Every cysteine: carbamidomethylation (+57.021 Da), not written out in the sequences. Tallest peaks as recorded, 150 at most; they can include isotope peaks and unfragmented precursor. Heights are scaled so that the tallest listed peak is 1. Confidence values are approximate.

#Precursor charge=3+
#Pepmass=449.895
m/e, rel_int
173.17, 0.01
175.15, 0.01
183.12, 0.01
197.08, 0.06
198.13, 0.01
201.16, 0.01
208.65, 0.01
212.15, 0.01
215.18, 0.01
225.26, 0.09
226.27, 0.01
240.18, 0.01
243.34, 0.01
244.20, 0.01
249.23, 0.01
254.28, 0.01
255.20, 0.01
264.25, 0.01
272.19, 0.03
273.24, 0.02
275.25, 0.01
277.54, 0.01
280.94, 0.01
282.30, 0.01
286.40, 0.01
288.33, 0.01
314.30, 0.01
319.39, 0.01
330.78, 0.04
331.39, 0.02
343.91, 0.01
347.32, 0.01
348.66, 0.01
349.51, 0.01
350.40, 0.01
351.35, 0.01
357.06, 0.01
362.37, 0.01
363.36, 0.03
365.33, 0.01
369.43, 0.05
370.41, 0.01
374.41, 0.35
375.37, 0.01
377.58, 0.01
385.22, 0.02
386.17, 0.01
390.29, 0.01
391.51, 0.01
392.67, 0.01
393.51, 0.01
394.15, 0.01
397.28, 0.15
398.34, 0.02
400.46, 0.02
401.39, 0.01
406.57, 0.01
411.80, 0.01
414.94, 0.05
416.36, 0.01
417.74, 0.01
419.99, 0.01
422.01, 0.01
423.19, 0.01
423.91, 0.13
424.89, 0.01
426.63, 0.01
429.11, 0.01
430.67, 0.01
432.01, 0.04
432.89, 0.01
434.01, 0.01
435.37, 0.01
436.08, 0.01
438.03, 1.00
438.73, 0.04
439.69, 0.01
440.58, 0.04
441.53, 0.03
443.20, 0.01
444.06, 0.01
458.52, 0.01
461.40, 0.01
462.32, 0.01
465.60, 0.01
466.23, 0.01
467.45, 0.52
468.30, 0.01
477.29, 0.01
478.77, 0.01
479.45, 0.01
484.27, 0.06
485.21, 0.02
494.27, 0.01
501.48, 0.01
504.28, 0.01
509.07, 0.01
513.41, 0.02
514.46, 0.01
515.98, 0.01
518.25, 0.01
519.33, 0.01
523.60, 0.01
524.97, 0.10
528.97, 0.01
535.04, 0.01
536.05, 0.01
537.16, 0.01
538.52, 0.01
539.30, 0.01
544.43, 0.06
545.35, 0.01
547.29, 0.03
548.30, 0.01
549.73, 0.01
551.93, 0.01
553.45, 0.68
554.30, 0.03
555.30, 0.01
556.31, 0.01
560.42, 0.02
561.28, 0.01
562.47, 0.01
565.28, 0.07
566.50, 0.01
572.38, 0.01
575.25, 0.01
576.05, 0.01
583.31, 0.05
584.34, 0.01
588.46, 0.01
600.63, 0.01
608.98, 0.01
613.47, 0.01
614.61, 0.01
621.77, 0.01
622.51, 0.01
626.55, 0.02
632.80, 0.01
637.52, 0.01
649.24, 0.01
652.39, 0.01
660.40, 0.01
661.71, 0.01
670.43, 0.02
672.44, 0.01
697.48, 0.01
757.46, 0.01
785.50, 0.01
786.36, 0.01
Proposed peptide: ELGDSVSDEKLR
Chance of being right: 0.99
Matched intensity: 51%
Residues the ladder does not order: E1-L2, D8-R12
Fragment annotation: b2-H2O = 225.26; a3 = 272.19; y5++ = 330.78; y10+++ = 369.43; y6++ = 374.41; b4-H2O = 397.28; b4-H2O iso1 = 398.34; y7++ = 423.91; y8++ = 467.45; b5-H2O = 484.27; b5-H2O iso1 = 485.21; y9++ = 524.97; y10-H2O++ = 544.43; y10++ = 553.45; b6-H2O = 583.31; b6-H2O iso1 = 584.34

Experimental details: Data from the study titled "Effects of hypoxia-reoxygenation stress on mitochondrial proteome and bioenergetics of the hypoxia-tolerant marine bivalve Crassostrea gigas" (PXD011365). Sample source (organism): Magallana gigas. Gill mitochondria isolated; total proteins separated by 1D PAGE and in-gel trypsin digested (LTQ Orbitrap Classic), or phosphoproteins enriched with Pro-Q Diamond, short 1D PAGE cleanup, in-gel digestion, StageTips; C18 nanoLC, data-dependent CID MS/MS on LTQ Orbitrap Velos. Conditions of this sample: material: gill mitochondria; extract: phosphoprotein-enriched mitochondrial proteins. The protein sample was treated with trypsin for digestion. Fragment tolerance: 0.5 m/z.